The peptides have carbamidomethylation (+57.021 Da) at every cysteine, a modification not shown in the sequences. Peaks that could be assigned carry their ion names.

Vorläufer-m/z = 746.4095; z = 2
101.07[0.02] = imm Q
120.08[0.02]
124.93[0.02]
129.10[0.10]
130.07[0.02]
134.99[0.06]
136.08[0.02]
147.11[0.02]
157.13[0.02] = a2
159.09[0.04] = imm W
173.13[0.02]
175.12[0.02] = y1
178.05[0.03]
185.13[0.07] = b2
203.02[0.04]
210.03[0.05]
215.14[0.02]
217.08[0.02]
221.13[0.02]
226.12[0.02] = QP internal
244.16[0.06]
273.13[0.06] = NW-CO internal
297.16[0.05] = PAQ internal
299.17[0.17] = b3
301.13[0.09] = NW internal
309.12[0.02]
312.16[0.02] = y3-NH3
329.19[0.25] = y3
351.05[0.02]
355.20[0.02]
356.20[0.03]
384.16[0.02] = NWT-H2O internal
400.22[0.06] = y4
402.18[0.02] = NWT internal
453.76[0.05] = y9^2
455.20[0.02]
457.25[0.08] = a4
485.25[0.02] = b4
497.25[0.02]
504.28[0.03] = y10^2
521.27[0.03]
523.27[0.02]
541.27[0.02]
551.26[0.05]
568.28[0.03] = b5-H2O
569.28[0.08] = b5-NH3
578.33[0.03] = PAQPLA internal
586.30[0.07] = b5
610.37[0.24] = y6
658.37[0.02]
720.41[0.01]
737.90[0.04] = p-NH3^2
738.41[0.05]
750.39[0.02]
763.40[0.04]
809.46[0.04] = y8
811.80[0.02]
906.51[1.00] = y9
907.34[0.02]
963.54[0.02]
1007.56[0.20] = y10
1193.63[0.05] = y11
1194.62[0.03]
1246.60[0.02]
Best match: LANWTPAQPLAPGR (very high, 99%)
PTMs: none
Chemical formula: C68H106N20O18
Calculated mass: 1490.7994 Da
Mass error: +3.4 ppm
Intensity explained: 75%
Backbone bonds with an ion: 9 of 13
Protein: Breast cancer anti-estrogen resistance protein 1 (BCAR1, P56945)
Residues whose order the peaks leave open: L1-A2, A7-Q8, P9-L10, P12-G13

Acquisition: Taxon: Homo sapiens. Sample conditions: strain: HUVEC; material: endothelial cell lysate immunoprecipitate; genotype: p130Cas 15F mutant overexpression; treatment: VEGF; time: 60 min; extract: p130Cas IP; method: nanoLC-MS/MS Q Exactive, label-free DDA. Dissociation method: HCD.